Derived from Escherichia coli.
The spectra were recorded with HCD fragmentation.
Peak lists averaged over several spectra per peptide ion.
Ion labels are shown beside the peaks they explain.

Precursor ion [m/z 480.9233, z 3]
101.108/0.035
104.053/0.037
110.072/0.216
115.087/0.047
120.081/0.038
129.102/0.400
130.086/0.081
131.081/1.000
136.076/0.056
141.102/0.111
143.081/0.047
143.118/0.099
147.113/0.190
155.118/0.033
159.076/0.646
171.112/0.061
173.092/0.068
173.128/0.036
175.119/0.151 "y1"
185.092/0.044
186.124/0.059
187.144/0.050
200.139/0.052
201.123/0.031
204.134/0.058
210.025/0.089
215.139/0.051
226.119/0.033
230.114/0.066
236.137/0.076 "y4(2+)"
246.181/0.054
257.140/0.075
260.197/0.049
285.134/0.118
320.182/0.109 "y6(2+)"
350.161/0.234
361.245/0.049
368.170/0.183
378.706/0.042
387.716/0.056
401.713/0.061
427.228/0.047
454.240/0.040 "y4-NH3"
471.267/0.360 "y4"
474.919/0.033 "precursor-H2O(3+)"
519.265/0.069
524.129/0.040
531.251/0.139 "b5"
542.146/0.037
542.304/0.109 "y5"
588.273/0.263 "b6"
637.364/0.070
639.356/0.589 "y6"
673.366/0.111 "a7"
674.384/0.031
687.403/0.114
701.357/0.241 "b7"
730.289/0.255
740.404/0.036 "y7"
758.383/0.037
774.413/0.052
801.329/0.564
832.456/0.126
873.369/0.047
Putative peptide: RSATN(deam)GLTPAPQAR 0.99
Elemental formula: C59H101N21O21
Explained intensity: 27%
Bonds covered: 7 of 13
Source protein: Formate dehydrogenase-O iron-sulfur subunit (fdoH, P0AAJ5)
Protein's organism: Escherichia coli
Order not fixed by the main ion series: R1-N5, P11-A13